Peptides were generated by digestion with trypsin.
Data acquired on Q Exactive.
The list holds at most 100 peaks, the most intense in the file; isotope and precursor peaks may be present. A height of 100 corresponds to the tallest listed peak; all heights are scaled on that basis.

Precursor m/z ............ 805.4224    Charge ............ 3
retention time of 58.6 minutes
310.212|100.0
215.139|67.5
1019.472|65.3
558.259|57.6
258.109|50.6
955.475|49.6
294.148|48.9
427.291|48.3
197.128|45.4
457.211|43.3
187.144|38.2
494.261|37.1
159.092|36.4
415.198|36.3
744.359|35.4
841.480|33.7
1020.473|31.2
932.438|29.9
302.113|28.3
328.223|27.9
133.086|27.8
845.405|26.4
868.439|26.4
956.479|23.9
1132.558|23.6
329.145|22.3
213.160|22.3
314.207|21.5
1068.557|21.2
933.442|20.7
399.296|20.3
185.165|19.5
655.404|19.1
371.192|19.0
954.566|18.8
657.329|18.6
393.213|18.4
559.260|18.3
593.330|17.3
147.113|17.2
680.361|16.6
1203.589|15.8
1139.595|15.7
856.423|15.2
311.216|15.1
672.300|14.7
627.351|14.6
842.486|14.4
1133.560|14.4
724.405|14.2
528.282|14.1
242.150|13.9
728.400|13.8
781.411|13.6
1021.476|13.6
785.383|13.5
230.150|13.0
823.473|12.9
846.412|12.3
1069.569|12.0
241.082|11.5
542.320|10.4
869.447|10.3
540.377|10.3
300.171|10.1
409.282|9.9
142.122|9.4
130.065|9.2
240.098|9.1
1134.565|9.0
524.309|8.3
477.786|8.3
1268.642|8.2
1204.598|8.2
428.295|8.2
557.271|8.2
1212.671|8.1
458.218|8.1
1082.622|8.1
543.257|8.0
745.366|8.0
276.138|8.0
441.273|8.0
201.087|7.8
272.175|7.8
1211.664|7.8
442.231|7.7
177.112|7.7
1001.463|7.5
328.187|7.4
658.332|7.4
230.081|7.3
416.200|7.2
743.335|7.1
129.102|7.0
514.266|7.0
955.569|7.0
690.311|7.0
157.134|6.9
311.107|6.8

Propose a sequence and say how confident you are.
ITLVLDWLQEALSSTSVTYM(ox)K (confidence 99%)

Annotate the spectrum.
  147.113 y1 +K
  294.148 y2 +M(ox)
  457.211 y3 +Y
  558.259 y4 +T
  657.329 y5 +V
  744.359 y6 +S
  845.405 y7 +T
  932.438 y8 +S
  1019.472 y9 +S
  1132.558 y10 +L
  1203.589 y11 +A
  215.139 b2 +IT
  328.223 b3 +L
  427.291 b4 +V
  540.377 b5 +L
  655.404 b6 +D
  841.480 b7 +W
  954.566 b8 +L
  1082.622 b9 +Q
  1211.664 b10 +E
  129.102 y1-H2O
  230.150 y2-CH4SO
  276.138 y2-H2O
  393.213 y3-CH4SO
  494.261 y4-CH4SO
  593.330 y5-CH4SO
  680.361 y6-CH4SO
  781.411 y7-CH4SO
  868.439 y8-CH4SO
  955.475 y9-CH4SO
  1001.463 y9-H2O
  1068.557 y10-CH4SO
  1139.595 y11-CH4SO
  1268.642 y12-CH4SO
  197.128 b2-H2O
  310.212 b3-H2O
  409.282 b4-H2O
  823.473 b7-H2O
  187.144 a2
  399.296 a4
  185.165 int LV-CO
  201.087 int EA
  213.160 int LV
  240.098 int QE-H2O
  242.150 int LQ
  258.109 int QE
  272.175 int WL-CO
  300.171 int WL
  302.113 int DW
  311.107 int YM(ox)
  314.207 int TLV
  328.187 int VLD
  329.145 int QEA
  371.192 int LQE
  415.198 int LDW
  441.273 int LVLD
  442.231 int LQEA
  514.266 int VLDW
  528.282 int LDWL
  543.257 int DWLQ
  557.271 int WLQE
  159.092 imm(W)
  311.216 b3-H2O isotope
  416.200 int LDW isotope
  428.295 b4 isotope
  458.218 y3 isotope
  559.260 y4 isotope
  658.332 y5 isotope
  745.366 y6 isotope
  842.486 b7 isotope
  846.412 y7 isotope
  869.447 y8-CH4SO isotope
  933.442 y8 isotope
  955.569 b8 isotope
  956.479 y9-CH4SO isotope
  1020.473 y9 isotope
  1021.476 y9 2nd isotope
  1069.569 y10-CH4SO isotope
  1133.560 y10 isotope
  1134.565 y10 2nd isotope
  1204.598 y11 isotope
  1212.671 b10 isotope

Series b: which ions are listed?
b2, b3, b4, b5, b6, b7, b8, b9 and b10.

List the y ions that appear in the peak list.
y1, y2, y3, y4, y5, y6, y7, y8, y9, y10 and y11.

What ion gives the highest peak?
m/z 310.212: b3-H2O, the first 3 residues (ITL), charge 1+ after loss of water.